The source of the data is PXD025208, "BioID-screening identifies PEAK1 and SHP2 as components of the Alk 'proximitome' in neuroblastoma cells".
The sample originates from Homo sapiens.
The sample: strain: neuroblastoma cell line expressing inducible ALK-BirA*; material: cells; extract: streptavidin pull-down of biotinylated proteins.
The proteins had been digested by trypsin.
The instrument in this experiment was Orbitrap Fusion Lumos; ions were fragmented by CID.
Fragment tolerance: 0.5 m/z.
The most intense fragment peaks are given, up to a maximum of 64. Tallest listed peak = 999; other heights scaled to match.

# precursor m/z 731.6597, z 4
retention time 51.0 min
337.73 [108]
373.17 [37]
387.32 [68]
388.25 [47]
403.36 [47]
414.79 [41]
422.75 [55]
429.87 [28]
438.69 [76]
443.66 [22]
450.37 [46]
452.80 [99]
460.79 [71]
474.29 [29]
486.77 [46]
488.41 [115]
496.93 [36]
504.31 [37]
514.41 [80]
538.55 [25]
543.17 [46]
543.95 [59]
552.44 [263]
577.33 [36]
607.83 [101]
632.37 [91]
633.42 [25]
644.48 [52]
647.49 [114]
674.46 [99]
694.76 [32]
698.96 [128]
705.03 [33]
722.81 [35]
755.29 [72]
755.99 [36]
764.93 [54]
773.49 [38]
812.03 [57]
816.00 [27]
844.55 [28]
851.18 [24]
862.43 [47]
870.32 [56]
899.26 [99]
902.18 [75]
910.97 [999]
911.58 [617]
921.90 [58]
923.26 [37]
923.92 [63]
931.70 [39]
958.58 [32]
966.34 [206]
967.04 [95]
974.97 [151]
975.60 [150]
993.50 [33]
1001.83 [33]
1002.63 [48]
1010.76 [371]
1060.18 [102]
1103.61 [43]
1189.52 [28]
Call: MPSGK[+304.2071]VAQPTITDNK[+304.2071]DGTVTVR, probability 99%
Modified residues: a TMTpro tag on K5 and a TMTpro tag on K15
Molecular formula: C113[13C]14H217N31[15N]4O40S
Calculated mass: 2922.6094 Da
Bonds covered: 10 of 21
Protein: Filamin-A (FLNA, P21333)
Taxon: Homo sapiens
Measured neutral mass: 2922.610 Da
Peak identities: 474.29 y4; 632.37 y6; 647.49 y9^2; 862.43 y13^2; 910.97 y14^2; 607.83 y14^3; 974.97 y15^2; 1010.76 y16^2; 674.46 y16^3; 1060.18 y17^2; 899.26 y20^3; 373.17 b4; 452.80 b6^2; 975.60 b7; 488.41 b7^2; 1103.61 b8; 552.44 b8^2; 816.00 b13^2; 958.58 b7-NH3; 698.96 b11-H2O^2; 966.34 y15-H2O^2 or y15-NH3^2; 633.42 y6 isotope